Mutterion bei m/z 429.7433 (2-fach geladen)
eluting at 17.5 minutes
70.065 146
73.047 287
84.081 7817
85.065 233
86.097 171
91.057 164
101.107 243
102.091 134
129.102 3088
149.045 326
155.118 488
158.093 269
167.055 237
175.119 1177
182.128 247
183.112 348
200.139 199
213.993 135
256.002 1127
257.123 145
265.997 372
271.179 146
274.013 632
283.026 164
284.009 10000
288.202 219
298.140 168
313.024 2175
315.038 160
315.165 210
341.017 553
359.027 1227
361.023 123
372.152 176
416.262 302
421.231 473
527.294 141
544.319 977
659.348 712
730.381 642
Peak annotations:
- 175.119: y1
- 288.202: y2
- 416.262: y3
- 544.319: y4
- 659.348: y5
- 730.381: y6
- 200.139: b2
- 315.165: b3
- 158.093: y1-NH3
- 271.179: y2-NH3
- 527.294: y4-NH3
- 182.128: b2-H2O
- 183.112: b2-NH3
- 298.140: b3-NH3
- 101.107: a1
- 421.231: parent-NH3++
- 84.081: immonium K-NH3
- 86.097: immonium L/I
Top hit: KADQQIR [99%]
PTMs: none
Precursor error: +0.2 ppm
Matched intensity: 40%
Bonds covered: 6 of 6
Source protein: Large ribosomal subunit protein uL1 (rplA, Q04LP6)
Position in protein: 54-60
Species: Streptococcus pneumoniae
Residues the ladder does not order: none

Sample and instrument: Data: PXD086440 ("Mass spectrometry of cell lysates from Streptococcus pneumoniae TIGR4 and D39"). Species in the dataset: Streptococcus pneumoniae TIGR4 and Streptococcus pneumoniae D39. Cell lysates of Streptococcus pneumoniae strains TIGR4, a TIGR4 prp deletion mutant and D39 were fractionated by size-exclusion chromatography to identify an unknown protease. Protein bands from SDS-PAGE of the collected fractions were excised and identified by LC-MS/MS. Sample details: strain: D39; genotype: wild type; material: cell lysate; extract: size-exclusion fractions 4-5, >10 kDa, SDS-PAGE band. Protease used: trypsin. The spectra come from Q Exactive HF, and fragmentation was by HCD.